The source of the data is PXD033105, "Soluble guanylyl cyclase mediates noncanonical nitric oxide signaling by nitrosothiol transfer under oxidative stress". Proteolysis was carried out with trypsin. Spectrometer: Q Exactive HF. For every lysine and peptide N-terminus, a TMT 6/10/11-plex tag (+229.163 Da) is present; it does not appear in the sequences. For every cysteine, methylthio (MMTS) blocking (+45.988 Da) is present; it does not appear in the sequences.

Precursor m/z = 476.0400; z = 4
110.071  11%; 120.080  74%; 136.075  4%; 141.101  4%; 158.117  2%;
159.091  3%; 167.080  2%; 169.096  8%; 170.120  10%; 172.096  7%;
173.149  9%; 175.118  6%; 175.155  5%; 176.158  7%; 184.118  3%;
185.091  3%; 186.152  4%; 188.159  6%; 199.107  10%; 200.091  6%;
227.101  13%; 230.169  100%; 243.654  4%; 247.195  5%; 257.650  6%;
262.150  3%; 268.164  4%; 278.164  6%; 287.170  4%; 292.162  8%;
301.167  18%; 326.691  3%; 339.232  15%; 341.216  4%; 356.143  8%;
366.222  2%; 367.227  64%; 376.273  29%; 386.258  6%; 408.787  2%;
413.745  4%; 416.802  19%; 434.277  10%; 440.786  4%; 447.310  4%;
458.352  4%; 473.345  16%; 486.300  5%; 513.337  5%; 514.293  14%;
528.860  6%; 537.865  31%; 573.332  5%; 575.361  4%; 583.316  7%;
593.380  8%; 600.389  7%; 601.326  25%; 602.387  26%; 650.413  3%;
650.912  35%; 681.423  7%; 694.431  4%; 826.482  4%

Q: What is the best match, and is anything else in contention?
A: {"HFSPEELKVK": "99%"}

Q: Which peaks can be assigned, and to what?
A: 110.07 immonium H | 120.08 immonium F | 167.08 int SP-H2O | 184.12 b1^2 | 185.09 int SP | 199.11 int PE-CO | 227.10 int PE | 230.17 tag ion | 257.65 b2^2 | 292.16 b3-H2O^2 | 301.17 b3^2 | 339.23 a1 | 356.14 int PEE | 367.23 b1 | 376.27 y1 | 416.80 y3^2 | 434.28 y7^3 | 473.35 y4^2 | 486.30 a2 | 514.29 b2 | 528.86 y5-H2O^2 | 537.87 y5^2 | 573.33 a3 | 583.32 b3-H2O | 593.38 y6-H2O^2 | 600.39 int ELK | 601.33 b3 | 602.39 y6^2 | 650.91 y7^2 | 694.43 y8^2 | 826.48 int PEELK

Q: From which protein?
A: Alpha-crystallin B chain (Cryab, P23927, Mus musculus), residues 83 to 92; the same sequence is also encoded elsewhere (other genes: 1).